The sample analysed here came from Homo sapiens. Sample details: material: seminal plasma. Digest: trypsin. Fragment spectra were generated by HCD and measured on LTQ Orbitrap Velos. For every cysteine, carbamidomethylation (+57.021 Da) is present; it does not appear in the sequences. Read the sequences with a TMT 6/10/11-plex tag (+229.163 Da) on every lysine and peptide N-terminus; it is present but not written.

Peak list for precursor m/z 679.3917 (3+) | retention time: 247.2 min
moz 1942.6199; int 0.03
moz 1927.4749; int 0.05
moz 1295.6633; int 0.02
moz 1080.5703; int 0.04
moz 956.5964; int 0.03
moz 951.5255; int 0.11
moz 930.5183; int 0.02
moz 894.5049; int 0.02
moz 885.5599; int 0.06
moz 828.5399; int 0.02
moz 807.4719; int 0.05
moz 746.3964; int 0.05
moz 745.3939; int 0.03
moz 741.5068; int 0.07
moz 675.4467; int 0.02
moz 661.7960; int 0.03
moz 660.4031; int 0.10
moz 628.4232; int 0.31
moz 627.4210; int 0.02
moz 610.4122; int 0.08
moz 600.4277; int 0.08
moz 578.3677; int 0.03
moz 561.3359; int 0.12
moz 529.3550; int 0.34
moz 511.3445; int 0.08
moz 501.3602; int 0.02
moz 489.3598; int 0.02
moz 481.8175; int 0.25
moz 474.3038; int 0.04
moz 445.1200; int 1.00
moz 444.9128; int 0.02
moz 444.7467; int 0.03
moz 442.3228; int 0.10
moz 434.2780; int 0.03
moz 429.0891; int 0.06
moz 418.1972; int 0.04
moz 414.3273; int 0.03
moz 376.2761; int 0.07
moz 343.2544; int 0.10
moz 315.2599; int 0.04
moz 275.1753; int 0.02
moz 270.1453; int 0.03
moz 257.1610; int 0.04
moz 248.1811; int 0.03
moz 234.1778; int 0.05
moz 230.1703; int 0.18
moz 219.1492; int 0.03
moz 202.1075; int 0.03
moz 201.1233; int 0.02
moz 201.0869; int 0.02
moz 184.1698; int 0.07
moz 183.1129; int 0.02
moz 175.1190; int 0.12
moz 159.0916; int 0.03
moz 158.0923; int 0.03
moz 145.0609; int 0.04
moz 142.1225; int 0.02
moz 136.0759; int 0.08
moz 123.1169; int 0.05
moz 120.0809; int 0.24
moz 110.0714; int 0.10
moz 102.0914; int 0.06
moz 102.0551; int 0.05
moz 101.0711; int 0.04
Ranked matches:
#1 LVSVLSGAEGSFVSSLVR | 99%
Formula: C88[13C]4H155N22[15N]O28
Monoisotopic mass: 2035.1516 Da
Error: +0.8 ppm
Intensity explained: 52%
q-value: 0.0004
From protein: Regenerating islet-derived protein 3-gamma (REG3G, Q6UW15)
Residues: 76-93
Taxon: Homo sapiens
Measured neutral mass: 2035.153 Da
Ions assigned:
moz 1942.6199; int 0.03; id ?
moz 1927.4749; int 0.05; id ?
moz 1295.6633; int 0.02; id y13
moz 1080.5703; int 0.04; id y10
moz 956.5964; int 0.03; id b8
moz 951.5255; int 0.11; id y9
moz 930.5183; int 0.02; id ?
moz 894.5049; int 0.02; id y8
moz 885.5599; int 0.06; id b7
moz 828.5399; int 0.02; id b6
moz 807.4719; int 0.05; id y7
moz 746.3964; int 0.05; id ?
moz 745.3939; int 0.03; id ?
moz 741.5068; int 0.07; id b5
moz 675.4467; int 0.02; id ?
moz 661.7960; int 0.03; id ?
moz 660.4031; int 0.10; id y6
moz 628.4232; int 0.31; id b4
moz 627.4210; int 0.02; id ?
moz 610.4122; int 0.08; id b4-H2O
moz 600.4277; int 0.08; id a4
moz 578.3677; int 0.03; id ?
moz 561.3359; int 0.12; id y5
moz 529.3550; int 0.34; id b3
moz 511.3445; int 0.08; id b3-H2O
moz 501.3602; int 0.02; id a3
moz 489.3598; int 0.02; id ?
moz 481.8175; int 0.25; id ?
moz 474.3038; int 0.04; id y4
moz 445.1200; int 1.00; id ?
moz 444.9128; int 0.02; id ?
moz 444.7467; int 0.03; id ?
moz 442.3228; int 0.10; id b2
moz 434.2780; int 0.03; id ?
moz 429.0891; int 0.06; id ?
moz 418.1972; int 0.04; id ?
moz 414.3273; int 0.03; id a2
moz 376.2761; int 0.07; id ?
moz 343.2544; int 0.10; id b1
moz 315.2599; int 0.04; id a1
moz 275.1753; int 0.02; id ?
moz 270.1453; int 0.03; id ?
moz 257.1610; int 0.04; id y2-NH3
moz 248.1811; int 0.03; id ?
moz 234.1778; int 0.05; id ?
moz 230.1703; int 0.18; id intact tag
moz 219.1492; int 0.03; id ?
moz 202.1075; int 0.03; id ?
moz 201.1233; int 0.02; id int(LS)
moz 201.0869; int 0.02; id int(AE)
moz 184.1698; int 0.07; id ?
moz 183.1129; int 0.02; id int(LS-H2O)
moz 175.1190; int 0.12; id y1
moz 159.0916; int 0.03; id ?
moz 158.0923; int 0.03; id y1-NH3
moz 145.0609; int 0.04; id int(SG)
moz 142.1225; int 0.02; id ?
moz 136.0759; int 0.08; id ?
moz 123.1169; int 0.05; id ?
moz 120.0809; int 0.24; id imm F
moz 110.0714; int 0.10; id ?
moz 102.0914; int 0.06; id ?
moz 102.0551; int 0.05; id imm E
moz 101.0711; int 0.04; id ?